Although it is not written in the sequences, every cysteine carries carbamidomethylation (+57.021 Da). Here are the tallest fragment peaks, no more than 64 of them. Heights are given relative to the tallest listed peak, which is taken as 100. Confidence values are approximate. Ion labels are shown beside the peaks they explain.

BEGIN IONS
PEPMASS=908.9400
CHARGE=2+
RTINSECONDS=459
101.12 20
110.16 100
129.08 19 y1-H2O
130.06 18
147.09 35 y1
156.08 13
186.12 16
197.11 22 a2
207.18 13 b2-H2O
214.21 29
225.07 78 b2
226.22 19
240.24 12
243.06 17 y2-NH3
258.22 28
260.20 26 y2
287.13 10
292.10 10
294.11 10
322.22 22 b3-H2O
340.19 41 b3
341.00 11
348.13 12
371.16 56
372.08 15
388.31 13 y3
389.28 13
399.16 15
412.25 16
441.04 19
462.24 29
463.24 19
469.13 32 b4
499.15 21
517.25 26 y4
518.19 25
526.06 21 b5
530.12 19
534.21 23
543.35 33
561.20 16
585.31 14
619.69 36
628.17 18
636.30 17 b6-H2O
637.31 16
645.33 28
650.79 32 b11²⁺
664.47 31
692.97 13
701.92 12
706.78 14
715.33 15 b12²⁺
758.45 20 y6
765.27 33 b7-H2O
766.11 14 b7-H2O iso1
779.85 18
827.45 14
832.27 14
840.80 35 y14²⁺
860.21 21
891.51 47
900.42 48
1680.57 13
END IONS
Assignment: HSDEGKEFEQIEQLK - very strong, 98%
Modifications: none
Calculated mass: 1815.8639 Da
Mass error: +0.8 ppm
Matched intensity: 35%
Cleavages seen: 10 of 14
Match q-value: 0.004

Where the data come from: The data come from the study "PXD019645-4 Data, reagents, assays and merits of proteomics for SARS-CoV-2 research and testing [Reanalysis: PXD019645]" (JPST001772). The protease here was trypsin. The instrument in this experiment was Orbitrap Fusion Lumos. Low-resolution MS/MS; allow 0.5 m/z on fragment masses.